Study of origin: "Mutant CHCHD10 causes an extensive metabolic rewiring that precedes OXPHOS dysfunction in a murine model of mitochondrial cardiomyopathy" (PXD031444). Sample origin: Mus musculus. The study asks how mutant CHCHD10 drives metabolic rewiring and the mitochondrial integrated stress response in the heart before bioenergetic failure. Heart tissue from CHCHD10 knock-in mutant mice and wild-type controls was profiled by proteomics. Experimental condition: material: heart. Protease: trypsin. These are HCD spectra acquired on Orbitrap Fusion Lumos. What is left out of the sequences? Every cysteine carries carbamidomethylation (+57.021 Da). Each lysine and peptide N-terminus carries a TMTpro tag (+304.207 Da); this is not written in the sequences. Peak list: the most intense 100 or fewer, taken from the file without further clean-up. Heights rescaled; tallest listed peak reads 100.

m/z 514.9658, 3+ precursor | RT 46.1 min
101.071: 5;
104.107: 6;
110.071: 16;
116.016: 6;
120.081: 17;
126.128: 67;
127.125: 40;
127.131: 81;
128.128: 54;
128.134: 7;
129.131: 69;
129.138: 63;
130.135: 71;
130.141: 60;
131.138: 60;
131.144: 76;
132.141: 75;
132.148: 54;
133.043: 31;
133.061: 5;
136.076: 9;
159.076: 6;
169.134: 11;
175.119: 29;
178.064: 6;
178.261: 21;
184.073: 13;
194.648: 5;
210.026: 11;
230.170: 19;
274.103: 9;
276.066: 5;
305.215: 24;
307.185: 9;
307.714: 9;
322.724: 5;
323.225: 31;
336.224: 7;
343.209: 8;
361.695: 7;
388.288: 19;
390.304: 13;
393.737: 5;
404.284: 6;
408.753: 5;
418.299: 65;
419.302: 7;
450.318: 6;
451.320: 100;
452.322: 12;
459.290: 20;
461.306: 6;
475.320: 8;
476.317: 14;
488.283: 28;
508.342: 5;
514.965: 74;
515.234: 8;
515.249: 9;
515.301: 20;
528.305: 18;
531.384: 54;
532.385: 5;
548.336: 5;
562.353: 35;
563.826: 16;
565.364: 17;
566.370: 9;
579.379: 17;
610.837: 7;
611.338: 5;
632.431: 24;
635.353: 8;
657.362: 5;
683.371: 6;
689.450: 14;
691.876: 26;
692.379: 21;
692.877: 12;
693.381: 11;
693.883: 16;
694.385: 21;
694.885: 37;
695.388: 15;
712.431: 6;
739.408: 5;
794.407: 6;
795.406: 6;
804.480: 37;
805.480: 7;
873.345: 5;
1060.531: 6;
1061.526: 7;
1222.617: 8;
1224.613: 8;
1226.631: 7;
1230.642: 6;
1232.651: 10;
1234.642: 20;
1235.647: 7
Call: LLTGDCQK (prob. 0.99)
Mods: only the fixed ones | Molecular formula: C54[13C]14H117N13[15N]4O20S | Calculated monoisotopic mass: 1541.8733 Da | Precursor error: +1.5 ppm | Matched intensity: 64% | Backbone bonds with an ion: 7 of 7 | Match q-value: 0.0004 | From protein: Glutamate-rich WD repeat-containing protein 1 (Grwd1, Q810D6) | Neutral mass: 1541.876 Da | Residues the ladder does not order: none
Peak assignments: [(451.320, "y1"), (127.131, "reporter ion"), (131.144, "reporter ion"), (132.141, "reporter ion"), (514.965, "p(3+)"), (130.135, "reporter ion"), (129.131, "reporter ion"), (126.128, "reporter ion"), (418.299, "b1"), (129.138, "reporter ion"), (130.141, "reporter ion"), (131.138, "reporter ion"), (128.128, "reporter ion"), (531.384, "b2"), (132.148, "reporter ion"), (127.125, "reporter ion"), (804.480, "b5"), (562.353, "y2-17"), (133.043, "C(cam) immonium"), (305.215, "tag ion"), (632.431, "b3"), (515.301, "p(3+)+i"), (579.379, "y2"), (689.450, "b4"), (390.304, "a1"), (452.322, "y1+i"), (274.103, "int TGD"), (419.302, "b1+i"), (128.134, "reporter ion"), (805.480, "b5+i"), (361.695, "y3-17(2+)"), (739.408, "y3"), (101.071, "Q immonium"), (532.385, "b2+i")]